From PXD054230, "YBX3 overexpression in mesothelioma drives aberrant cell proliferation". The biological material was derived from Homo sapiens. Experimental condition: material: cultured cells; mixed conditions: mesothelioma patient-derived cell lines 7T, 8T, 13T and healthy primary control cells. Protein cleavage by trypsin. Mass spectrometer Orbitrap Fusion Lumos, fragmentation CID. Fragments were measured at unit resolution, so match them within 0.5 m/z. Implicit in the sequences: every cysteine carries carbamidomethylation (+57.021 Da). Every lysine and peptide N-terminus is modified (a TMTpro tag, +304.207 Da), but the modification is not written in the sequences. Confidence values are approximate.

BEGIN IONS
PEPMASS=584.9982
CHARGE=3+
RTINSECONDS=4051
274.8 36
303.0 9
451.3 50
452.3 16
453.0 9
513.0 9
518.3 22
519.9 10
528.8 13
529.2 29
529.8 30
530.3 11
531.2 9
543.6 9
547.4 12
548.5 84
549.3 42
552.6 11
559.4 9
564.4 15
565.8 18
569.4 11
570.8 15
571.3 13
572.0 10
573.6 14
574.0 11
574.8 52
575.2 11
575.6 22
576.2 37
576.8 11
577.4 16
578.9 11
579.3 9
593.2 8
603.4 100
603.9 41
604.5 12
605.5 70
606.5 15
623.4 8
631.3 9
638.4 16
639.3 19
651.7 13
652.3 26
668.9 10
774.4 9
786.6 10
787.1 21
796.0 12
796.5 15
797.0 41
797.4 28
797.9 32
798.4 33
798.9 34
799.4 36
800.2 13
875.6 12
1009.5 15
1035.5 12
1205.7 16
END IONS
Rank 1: DQGPM[Oxidation]VSAPVK [toss-up]
Measured neutral mass: 1751.973 Da
Annotation: 451.3: y1 | 452.3: y1 isotope | 453.0: y6++ | 518.3: b7++ | 548.5: b2 | 574.8: y8++ | 577.4: a3 | 579.3: precursor-H2O+++ | 603.4: y9++ | 605.5: b3 | 606.5: b3 isotope | 652.3: b10++ | 1035.5: b7 | 1205.7: y9